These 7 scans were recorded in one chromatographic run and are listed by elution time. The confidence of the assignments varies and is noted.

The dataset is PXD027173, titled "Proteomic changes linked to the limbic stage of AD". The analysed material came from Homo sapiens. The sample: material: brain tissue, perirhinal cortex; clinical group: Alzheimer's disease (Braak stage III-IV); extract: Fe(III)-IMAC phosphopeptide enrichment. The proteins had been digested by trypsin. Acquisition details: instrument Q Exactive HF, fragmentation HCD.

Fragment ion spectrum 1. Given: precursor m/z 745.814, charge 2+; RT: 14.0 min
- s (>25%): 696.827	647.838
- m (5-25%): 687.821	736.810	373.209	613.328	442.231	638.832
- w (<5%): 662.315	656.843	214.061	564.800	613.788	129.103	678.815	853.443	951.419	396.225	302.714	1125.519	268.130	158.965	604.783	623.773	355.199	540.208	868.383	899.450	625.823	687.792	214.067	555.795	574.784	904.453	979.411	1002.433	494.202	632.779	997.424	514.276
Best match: S(ph)PTKEEAKS(ph)PEK
How sure: confident, 99%
Other candidates: n/a
Backbone bonds with an ion: 7 of 11
Precursor neutral mass: 1489.613 Da
Residues the ladder does not order: E6-K8, P10-K12
Marked peaks: {"y3": 373.209, "y4": 540.208, "y7": 868.383, "y8": 997.424, "y9": 1125.519, "y10++": 613.788, "y11++": 662.315, "b4": 494.202, "b8": 951.419, "y1-H2O": 129.103, "y3-H2O": 355.199, "y4-H3PO4": 442.231, "y8-H3PO4": 899.450, "y8-H2O": 979.411, "y9-H3PO4++": 514.276, "y10-H3PO4++": 564.800, "y10-H2O++": 604.783, "y11-H3PO4++": 613.328, "b3-H3PO4": 268.130, "b4-H3PO4": 396.225, "b8-H3PO4": 853.443, "b11-H3PO4++": 623.773, "precursor-H3PO4++": 696.827, "precursor-H2O++": 736.810}

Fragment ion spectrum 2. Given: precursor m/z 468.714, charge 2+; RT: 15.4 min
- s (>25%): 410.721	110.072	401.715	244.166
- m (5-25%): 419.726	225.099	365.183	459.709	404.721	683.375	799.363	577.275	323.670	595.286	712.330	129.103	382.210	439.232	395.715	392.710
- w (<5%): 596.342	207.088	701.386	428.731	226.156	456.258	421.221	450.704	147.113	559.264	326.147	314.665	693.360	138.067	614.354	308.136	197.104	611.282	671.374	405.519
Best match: HSTLSS(ph)PK
How sure: likely, 75%
Other candidates: HSTLS(ph)SPK [unlikely, 20%]
Too few site-determining ions to place the modification firmly.
Precursor neutral mass: 935.413 Da
Marked peaks for the leading candidate: {"y1": 147.113, "y2": 244.166, "y5": 611.282, "y6": 712.330, "y7": 799.363, "b2": 225.099, "b3": 326.147, "b4": 439.232, "y1-H2O": 129.103, "y2-H2O": 226.156, "y6-H3PO4": 614.354, "y7-H3PO4": 701.386, "b2-H2O": 207.088, "b3-H2O": 308.136, "b4-H2O": 421.221, "b6-H3PO4": 595.286, "a2": 197.104, "precursor-H3PO4++": 419.726, "precursor-H2O++": 459.709, "imm. H": 110.072}

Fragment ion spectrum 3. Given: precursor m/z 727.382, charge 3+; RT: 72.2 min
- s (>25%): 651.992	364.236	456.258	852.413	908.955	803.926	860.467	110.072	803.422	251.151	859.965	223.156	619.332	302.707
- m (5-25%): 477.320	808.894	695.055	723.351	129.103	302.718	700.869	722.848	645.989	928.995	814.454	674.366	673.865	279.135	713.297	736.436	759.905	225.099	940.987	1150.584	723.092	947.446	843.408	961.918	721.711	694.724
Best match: LIHLSTAPEASLPARS(ph)PPSR
How sure: probable, 85%
Other candidates: n/a
Backbone bonds with an ion: 7 of 19
Precursor neutral mass: 2179.124 Da
Residues the ladder does not order: T6-A7, P8-L12, P13-S16, P17-R20
Marked peaks: {"y4": 456.258, "y8": 947.446, "y13++": 722.848, "y15++": 808.894, "y16++": 852.413, "y17++": 908.955, "y18+++": 651.992, "b3": 364.236, "b4": 477.320, "b7": 736.436, "y13-H3PO4++": 673.865, "y15-H3PO4++": 759.905, "y16-H3PO4++": 803.422, "y16-H2O++": 843.408, "y17-H3PO4++": 859.965, "precursor-H3PO4+++": 694.724, "precursor-NH3+++": 721.711, "int IH-CO": 223.156, "int IH": 251.151, "imm. H": 110.072, "y13-H3PO4++ isotope": 674.366, "precursor-H3PO4+++ isotope": 695.055, "y13++ isotope": 723.351, "y16-H3PO4++ isotope": 803.926, "y17-H3PO4++ isotope": 860.467}

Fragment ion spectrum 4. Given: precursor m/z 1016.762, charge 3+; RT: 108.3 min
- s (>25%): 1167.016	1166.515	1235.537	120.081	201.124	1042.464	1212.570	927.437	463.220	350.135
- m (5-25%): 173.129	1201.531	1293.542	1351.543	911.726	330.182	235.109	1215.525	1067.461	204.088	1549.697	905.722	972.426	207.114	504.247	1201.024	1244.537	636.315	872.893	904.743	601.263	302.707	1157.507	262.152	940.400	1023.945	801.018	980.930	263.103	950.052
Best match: LSFDSS(ph)PTSSTDGHSSYGLDSGFC(cam)TISR
How sure: probable, 85%
Other candidates: n/a
Backbone bonds with an ion: 11 of 27
Precursor neutral mass: 3047.264 Da
Residues the ladder does not order: L1-S2, F3-D4, S5-S6, P7-T8, S10-H14, S15-Y17, G18-L19, S21-F23, C24-I26, S27-R28
Marked peaks: {"y2": 262.152, "y5": 636.315, "y8": 927.437, "y9": 1042.464, "y11": 1212.570, "y14": 1549.697, "y19++": 1023.945, "y20++": 1067.461, "y22++": 1166.515, "y26+++": 950.052, "b2": 201.124, "b4": 463.220, "y22-H2O++": 1157.507, "y23-H3PO4++": 1201.024, "y24-H3PO4++": 1244.537, "b3-H2O": 330.182, "a2": 173.129, "int SF-CO": 207.114, "int SF": 235.109, "int FD": 263.103, "int SFD": 350.135, "imm. F": 120.081, "y22++ isotope": 1167.016, "y23-H3PO4++ isotope": 1201.531}

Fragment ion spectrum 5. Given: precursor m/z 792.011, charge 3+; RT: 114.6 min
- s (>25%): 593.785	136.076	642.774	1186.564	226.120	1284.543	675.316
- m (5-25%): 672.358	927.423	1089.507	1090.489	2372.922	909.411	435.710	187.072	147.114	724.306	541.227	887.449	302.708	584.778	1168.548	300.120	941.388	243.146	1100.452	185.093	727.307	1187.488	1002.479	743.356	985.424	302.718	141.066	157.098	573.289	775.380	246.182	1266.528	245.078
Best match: ADEPQWSLYPSDSQVS(ph)EEVK
How sure: confident, 99%
Other candidates: n/a
Backbone bonds with an ion: 10 of 19
Precursor neutral mass: 2373.011 Da
Residues the ladder does not order: A1-D2, E3-Q5, S7-L8, S13-E18
Marked peaks: {"y1": 147.114, "y2": 246.182, "y8": 985.424, "y9": 1100.452, "y10": 1187.488, "y11": 1284.543, "y11++": 642.774, "y12++": 724.306, "b2": 187.072, "b5": 541.227, "b6": 727.307, "b8": 927.423, "b9": 1090.489, "y5-H3PO4": 573.289, "y6-H3PO4": 672.358, "y8-H3PO4": 887.449, "y9-H3PO4": 1002.479, "y10-H3PO4": 1089.507, "y11-H3PO4": 1186.564, "y11-H2O": 1266.528, "y11-H3PO4++": 593.785, "y12-H3PO4++": 675.316, "y14-H3PO4++": 775.380, "b8-H2O": 909.411, "int PS-CO": 157.098, "int PS": 185.093, "int PQ": 226.120, "int DE": 245.078, "int PSD": 300.120, "imm. Y": 136.076}

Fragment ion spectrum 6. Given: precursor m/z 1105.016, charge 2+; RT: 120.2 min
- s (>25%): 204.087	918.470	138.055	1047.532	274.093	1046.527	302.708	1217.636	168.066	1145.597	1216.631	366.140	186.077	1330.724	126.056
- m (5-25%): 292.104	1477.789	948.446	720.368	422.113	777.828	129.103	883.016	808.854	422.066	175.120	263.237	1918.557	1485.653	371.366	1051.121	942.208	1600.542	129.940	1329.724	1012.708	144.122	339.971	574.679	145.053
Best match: VYSSS(ph)EFLAVQPTPTFAER
How sure: unlikely, 30%
Other candidates: VYSS(ph)SEFLAVQPTPTFAER [unlikely, 30%]; VYS(ph)SSEFLAVQPTPTFAER [unlikely, 20%]; VY(ph)SSSEFLAVQPTPTFAER [unlikely, 10%]
Too few site-determining ions to place the modification firmly.
Precursor neutral mass: 2208.017 Da
Marked peaks for the leading candidate: {"y1": 175.120, "y6": 720.368, "y8": 918.470, "y9": 1046.527, "y10": 1145.597, "y11": 1216.631, "y12": 1329.724, "y9 isotope": 1047.532, "y11 isotope": 1217.636}

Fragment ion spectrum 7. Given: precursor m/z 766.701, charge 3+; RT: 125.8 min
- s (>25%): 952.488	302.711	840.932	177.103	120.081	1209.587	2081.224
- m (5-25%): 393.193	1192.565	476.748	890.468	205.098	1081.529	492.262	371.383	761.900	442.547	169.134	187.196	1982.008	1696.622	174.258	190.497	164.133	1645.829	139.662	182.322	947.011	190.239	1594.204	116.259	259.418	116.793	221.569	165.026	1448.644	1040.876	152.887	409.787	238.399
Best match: GFS(ph)FVASSLIQEPSQQDLHK
How sure: probable, 90%
Other candidates: n/a
Backbone bonds with an ion: 7 of 19
Precursor neutral mass: 2297.081 Da
Residues the ladder does not order: G1-F2, S3-F4, A6-S7, S8-I10, P13-K20
Marked peaks: {"y8": 952.488, "y8++": 476.748, "y9": 1081.529, "y10": 1209.587, "y13++": 761.900, "y15++": 840.932, "y16++": 890.468, "b2": 205.098, "y10-NH3": 1192.565, "a2": 177.103, "imm. F": 120.081}